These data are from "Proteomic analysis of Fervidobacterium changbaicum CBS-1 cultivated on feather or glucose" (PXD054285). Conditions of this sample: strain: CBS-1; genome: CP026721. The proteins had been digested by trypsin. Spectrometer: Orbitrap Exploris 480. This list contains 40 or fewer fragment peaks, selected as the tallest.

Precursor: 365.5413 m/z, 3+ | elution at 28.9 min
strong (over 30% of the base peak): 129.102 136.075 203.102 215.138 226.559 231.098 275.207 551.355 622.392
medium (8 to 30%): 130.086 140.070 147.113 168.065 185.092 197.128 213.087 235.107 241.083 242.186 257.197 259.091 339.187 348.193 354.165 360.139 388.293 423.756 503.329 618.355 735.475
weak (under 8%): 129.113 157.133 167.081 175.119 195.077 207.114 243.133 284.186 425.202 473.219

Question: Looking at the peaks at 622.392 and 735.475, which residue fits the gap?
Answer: A residue mass of 113.084, that of leucine or isoleucine (L/I), matches the observed gap of 113.083.

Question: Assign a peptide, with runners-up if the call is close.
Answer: TEELAYLKK
Posterior probability: 99%

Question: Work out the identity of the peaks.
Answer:
y1-H2O	129.102
y1-NH3	130.086
imm(Y)	136.075
y1	147.113
a2	203.102
internal AY-CO	207.114
b2-H2O	213.087
internal EL-CO	215.138
b2	231.098
internal AY	235.107
internal EE-H2O	241.083
internal LK	242.186
internal EL	243.133
y2-H2O	257.197
internal EE	259.091
y2	275.207
internal LAY	348.193
b3	360.139
y3	388.293
y7-H2O++	423.756
b4	473.219
y4	551.355
y5	622.392
y6	735.475

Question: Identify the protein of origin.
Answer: Keratin, type I cytoskeletal 10 (KRT10, P13645, Homo sapiens), residues 277 to 285.

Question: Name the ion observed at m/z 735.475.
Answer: For m/z 735.475, the assignment is y6: the last 6 residues (LAYLKK), charge 1+.